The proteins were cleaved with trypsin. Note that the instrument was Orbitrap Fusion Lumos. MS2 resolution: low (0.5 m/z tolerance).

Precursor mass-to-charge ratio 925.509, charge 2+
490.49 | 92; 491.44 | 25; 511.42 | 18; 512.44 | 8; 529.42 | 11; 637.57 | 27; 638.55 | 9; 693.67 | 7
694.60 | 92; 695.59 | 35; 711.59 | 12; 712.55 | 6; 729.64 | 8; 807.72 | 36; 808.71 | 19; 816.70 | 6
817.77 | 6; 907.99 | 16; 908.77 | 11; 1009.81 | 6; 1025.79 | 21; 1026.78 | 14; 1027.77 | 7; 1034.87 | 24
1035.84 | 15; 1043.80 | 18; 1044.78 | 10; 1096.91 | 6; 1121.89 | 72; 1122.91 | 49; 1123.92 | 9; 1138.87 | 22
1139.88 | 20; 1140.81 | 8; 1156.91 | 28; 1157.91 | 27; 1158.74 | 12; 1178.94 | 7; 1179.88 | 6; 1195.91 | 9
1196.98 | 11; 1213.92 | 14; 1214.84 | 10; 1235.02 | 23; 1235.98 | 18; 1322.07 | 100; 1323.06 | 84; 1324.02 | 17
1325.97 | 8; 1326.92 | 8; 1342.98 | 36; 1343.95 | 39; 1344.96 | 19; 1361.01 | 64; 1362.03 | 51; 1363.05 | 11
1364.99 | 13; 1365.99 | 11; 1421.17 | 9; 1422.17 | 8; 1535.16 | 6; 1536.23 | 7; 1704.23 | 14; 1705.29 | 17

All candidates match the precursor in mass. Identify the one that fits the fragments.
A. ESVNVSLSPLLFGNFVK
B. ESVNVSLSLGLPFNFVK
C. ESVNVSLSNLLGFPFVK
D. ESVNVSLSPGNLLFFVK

Candidate C: ESVNVSLSNLLGFPFVK.

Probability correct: 0.99
Marked peaks: 1322.07 is y12 | 490.49 is y4 | 694.60 is y6 | 1323.06 is y12 M+1 | 1121.89 is y10 | 1361.01 is b13 | 1362.03 is b13 M+1 | 1122.91 is y10 M+1 | 1343.95 is b13-NH3 | 807.72 is y7 | 1342.98 is b13-H2O | 695.59 is y6 M+1 | 1156.91 is b11 | 637.57 is y5 | 491.44 is y4 M+1 | 1034.87 is y9 | 1235.02 is y11 | 1138.87 is b11-H2O | 1025.79 is b10-H2O | 808.71 is y7 M+1 | 1344.96 is b13-NH3 M+1 | 1043.80 is b10 | 1235.98 is y11 M+1 | 511.42 is b5-H2O | 1705.29 is b16 M+1 | 1035.84 is y9 M+1 | 1213.92 is b12 | 1704.23 is b16 | 711.59 is b7-H2O | 529.42 is b5 | 1214.84 is b12 M+1 | 1044.78 is b10 M+1 | 638.55 is y5 M+1 | 1421.17 is y13 | 1195.91 is b12-H2O | 1422.17 is y13 M+1 | 729.64 is b7 | 1536.23 is y14 M+1 | 816.70 is b8 | 1535.16 is y14